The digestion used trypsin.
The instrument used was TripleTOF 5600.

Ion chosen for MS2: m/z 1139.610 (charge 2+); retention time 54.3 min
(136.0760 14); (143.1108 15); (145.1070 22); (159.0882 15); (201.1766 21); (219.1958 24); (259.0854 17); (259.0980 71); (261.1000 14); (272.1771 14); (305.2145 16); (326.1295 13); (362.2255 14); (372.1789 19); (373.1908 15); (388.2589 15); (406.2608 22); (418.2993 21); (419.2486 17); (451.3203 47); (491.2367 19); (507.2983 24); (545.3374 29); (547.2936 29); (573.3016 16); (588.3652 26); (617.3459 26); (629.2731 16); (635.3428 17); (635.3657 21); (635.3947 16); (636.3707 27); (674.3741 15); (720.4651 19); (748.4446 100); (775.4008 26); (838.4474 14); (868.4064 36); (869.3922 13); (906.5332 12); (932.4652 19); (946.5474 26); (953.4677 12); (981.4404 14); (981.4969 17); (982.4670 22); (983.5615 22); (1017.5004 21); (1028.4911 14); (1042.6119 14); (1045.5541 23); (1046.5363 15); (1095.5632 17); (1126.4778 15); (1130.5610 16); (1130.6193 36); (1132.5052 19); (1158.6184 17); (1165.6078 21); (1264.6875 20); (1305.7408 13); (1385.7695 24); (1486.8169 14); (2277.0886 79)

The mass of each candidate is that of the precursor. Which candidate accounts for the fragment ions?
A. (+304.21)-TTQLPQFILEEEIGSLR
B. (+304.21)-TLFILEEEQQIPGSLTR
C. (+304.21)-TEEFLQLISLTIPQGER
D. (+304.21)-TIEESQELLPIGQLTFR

A
In terms of matched b and y ions, the counts are 9 for A, 1 for B, 1 for C and 1 for D.

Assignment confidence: 99%
Assignments:
406.2608: b1
507.2983: b2
545.3374: y5
617.3459: b3-H2O
635.3657: b3
674.3741: y6
748.4446: b4
932.4652: y8
1045.5541: y9
1130.6193: p-H2O 2+
1158.6184: y10